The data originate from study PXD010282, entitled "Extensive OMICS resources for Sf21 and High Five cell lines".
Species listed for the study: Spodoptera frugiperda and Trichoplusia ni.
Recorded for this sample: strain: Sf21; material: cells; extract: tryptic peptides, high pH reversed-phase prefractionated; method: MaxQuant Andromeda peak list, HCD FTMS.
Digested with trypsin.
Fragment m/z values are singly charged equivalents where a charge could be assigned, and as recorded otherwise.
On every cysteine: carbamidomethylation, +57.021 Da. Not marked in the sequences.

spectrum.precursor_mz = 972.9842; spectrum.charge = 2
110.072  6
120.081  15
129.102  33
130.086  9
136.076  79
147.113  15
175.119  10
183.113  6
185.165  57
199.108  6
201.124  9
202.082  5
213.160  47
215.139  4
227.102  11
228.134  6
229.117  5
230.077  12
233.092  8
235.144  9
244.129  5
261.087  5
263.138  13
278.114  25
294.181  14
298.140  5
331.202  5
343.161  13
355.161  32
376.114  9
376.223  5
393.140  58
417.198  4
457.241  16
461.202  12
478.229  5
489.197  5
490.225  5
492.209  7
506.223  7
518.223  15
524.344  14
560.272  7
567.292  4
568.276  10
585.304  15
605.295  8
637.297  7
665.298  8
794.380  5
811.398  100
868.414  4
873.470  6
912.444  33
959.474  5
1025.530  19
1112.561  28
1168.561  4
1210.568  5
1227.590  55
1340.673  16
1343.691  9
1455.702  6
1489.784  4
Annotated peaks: 147.113 y1 +K, 294.181 y2 +F, 457.241 y3 +Y, 585.304 y4 +Q, 811.398 y6 +PE, 912.444 y7 +T, 1025.530 y8 +I, 1112.561 y9 +S, 1227.590 y10 +N(deam), 1340.673 y11 +L, 1455.702 y12 +D, 213.160 b2 +IV, 376.223 b3 +Y, 605.295 b5 +ND, 129.102 y1-H2O, 130.086 y1-NH3, 567.292 y4-H2O, 568.276 y4-NH3, 1210.568 y10-NH3, 185.165 a2, 183.113 internal-SI-H2O, 199.108 internal-TP, 201.124 internal-SI, 202.082 internal-ND-CO, 215.139 internal-IT, 227.102 internal-PE, 229.117 internal-DL, 230.077 internal-ND, 235.144 internal-VY-CO, 263.138 internal-VY, 278.114 internal-YN, 343.161 internal-NDL, 355.161 internal-PEQ, 393.140 internal-YND, 417.198 internal-N(deam)SIT, 492.209 internal-VYND, 506.223 internal-YNDL, 518.223 internal-PEQY, 665.298 internal-PEQYF, 120.081 imm F, 136.076 imm Y
Shortlist:
#1 IVYNDLN(deam)SITPEQYFK	0.99
Calculated mass: 1943.9517 Da; Precursor mass error: +1.1 ppm; Matched intensity: 85%; Bond coverage: 13 of 15; Source protein: Calcium-binding mitochondrial carrier protein Aralar1 isoform X1 (LOC118268110, A0A9R0D309); Location: 321-336; Organism: Spodoptera frugiperda; Residues whose order the peaks leave open: I1-V2, P11-E12